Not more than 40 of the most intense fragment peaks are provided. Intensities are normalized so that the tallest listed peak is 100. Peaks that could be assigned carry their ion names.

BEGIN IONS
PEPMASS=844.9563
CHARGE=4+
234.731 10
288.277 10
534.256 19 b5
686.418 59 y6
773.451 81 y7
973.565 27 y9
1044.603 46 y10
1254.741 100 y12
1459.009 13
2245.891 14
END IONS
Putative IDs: {"VAAYEVLNTFVQQSATESLAPIASLSGVILER": "about even, 60%"}
Precursor neutral mass: 3375.796 Da

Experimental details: Species: Verticillium dahliae JR2. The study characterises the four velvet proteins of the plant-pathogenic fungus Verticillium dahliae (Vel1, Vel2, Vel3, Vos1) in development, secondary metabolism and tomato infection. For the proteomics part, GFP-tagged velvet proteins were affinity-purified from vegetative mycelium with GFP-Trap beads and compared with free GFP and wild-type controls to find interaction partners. Mycelium grown 72 h in potato dextrose medium; lysate GFP-Trap pull-down, glycine elution, chloroform-methanol precipitation, RapiGest, trypsin digestion, StageTip cleanup; nanoLC on PepMap C18 50 cm column, Q Exactive HF, HCD, label-free quantification. Enzyme: trypsin. Measurements were performed with Q Exactive HF as the instrument. Multiply charged fragments may be listed at their singly charged m/z, since the data were charge-deconvoluted.